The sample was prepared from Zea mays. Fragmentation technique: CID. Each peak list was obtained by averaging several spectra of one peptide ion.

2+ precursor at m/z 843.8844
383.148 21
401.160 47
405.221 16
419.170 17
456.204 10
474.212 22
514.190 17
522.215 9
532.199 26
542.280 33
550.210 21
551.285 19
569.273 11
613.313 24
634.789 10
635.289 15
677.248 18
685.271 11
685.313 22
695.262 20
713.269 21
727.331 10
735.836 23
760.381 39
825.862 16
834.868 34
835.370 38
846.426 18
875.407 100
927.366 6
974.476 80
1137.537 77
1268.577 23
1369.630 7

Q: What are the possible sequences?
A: ESTTMYVDFAHVMR
Certainty: 99%

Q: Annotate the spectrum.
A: 401.160 [b4-H2O] | 405.221 [y3] | 419.170 [b4] | 522.215 [a5] | 532.199 [b5-H2O] | 542.280 [y4] | 550.210 [b5] | 569.273 [y9^2+] | 613.313 [y5] | 634.789 [y10^2+] | 635.289 [y10^2+ isotope] | 685.271 [a6] | 685.313 [y11^2+] | 695.262 [b6-H2O] | 713.269 [b6] | 727.331 [y12-NH3^2+] | 735.836 [y12^2+] | 760.381 [y6] | 834.868 [prec-H2O^2+] | 835.370 [prec-NH3^2+] | 875.407 [y7] | 927.366 [b8] | 974.476 [y8] | 1137.537 [y9] | 1268.577 [y10] | 1369.630 [y11]

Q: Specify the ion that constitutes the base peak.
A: m/z 875.407 is due to y7, that is, the last 7 residues (DFAHVMR), charge 1+.

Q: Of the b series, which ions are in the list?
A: b4, b5, b6 and b8.

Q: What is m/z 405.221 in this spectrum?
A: The signal at m/z 405.221 corresponds to y3, namely the last 3 residues (VMR), charge 1+.

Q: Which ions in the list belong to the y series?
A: y3, y4, y5, y6, y7, y8, y9, y10, y11 and y12.